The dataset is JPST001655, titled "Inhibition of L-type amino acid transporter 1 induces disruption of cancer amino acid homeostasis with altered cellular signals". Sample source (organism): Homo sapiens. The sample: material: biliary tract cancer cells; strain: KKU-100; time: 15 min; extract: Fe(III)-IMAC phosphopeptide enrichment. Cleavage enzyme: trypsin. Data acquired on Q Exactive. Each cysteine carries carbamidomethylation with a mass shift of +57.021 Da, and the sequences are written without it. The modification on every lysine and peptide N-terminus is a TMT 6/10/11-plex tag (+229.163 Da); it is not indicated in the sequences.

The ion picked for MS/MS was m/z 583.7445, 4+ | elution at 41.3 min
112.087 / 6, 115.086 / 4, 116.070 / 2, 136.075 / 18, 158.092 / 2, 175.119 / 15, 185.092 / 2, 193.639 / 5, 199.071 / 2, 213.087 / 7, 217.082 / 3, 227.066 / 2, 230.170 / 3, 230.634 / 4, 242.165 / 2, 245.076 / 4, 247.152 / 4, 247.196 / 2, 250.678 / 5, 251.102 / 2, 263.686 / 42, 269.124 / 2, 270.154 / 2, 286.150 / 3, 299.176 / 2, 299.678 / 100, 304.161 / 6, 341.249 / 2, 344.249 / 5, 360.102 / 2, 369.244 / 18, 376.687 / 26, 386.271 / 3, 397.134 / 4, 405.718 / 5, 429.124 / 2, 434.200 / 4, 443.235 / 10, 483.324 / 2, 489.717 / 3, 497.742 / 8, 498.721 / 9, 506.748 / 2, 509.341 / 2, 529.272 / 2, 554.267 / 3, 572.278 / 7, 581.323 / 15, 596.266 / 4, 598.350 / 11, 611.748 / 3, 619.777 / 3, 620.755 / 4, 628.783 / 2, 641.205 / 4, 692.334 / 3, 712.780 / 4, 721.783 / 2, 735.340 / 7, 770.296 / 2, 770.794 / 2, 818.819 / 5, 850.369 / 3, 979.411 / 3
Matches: {"RPDPDS[Phospho]DEDEDYERER": "very strong, 99%"}
Modified residues: phosphorylation on S6 | Monoisotopic mass: 2330.9491 Da | Precursor error: -0.1 ppm | Matched intensity: 72% | Cleavages seen: 11 of 15 | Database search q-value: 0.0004 | Observed mass: 2330.949 Da
What each peak is: 112.09 = R-NH3 immonium, 136.08 = Y immonium, 158.09 = y1-NH3, 175.12 = y1, 185.09 = int. PD-CO, 193.64 = b1^2, 213.09 = int. PD, 217.08 = int. DE-CO, 227.07 = int. DE-H2O, 230.17 = cleaved tag, 230.63 = y3^2, 242.17 = b2^2, 245.08 = int. DE, 286.15 = y2-H2O, 299.68 = b3^2, 304.16 = y2, 360.10 = int. DED, 376.69 = y5^2, 386.27 = b1, 405.72 = b5^2, 434.20 = y6^2, 443.24 = y3-NH3, 483.32 = b2, 489.72 = y7-H2O^2, 497.74 = b7-H3PO4^2, 498.72 = y7^2, 572.28 = y4-NH3, 581.32 = b3-NH3, 598.35 = b3, 611.75 = y9-H2O^2, 619.78 = b9-H3PO4^2, 620.76 = y9^2, 712.78 = y11-H3PO4^2, 735.34 = y5-NH3, 770.30 = y12-H3PO4^2, 770.79 = y12-H3PO4^2 iso1, 818.82 = y13-H3PO4^2, 850.37 = y6-NH3, 979.41 = y7-NH3